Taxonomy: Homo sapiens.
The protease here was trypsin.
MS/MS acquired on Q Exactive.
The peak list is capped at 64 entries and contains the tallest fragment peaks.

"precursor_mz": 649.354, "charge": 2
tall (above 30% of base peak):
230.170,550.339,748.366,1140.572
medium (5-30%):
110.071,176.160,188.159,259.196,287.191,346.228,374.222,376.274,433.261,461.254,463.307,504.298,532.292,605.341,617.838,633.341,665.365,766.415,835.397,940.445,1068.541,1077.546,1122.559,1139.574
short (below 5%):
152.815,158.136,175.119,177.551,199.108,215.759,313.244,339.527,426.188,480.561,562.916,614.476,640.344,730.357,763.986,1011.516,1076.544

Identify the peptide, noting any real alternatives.
1. [TMT6plex]-GSSATDSSK[TMT6plex] 0.99

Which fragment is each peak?
230.170 [tag ion]; 259.196 [a1]; 287.191 [b1]; 346.228 [a2]; 374.222 [b2]; 376.274 [y1]; 433.261 [a3]; 461.254 [b3]; 463.307 [y2]; 504.298 [a4]; 532.292 [b4]; 550.339 [y3]; 605.341 [a5]; 633.341 [b5]; 640.344 [precursor-H2O 2+]; 665.365 [y4]; 730.357 [b6-H2O]; 748.366 [b6]; 766.415 [y5]; 835.397 [b7]; 1011.516 [y8]

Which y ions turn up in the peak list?
y1, y2, y3, y4, y5 and y8.

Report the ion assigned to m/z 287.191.
At m/z 287.191: b1, corresponding to the first residue (G), charge 1+.

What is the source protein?
PWWP domain-containing protein 2A (PWWP2A, Q96N64), residues 339 to 347.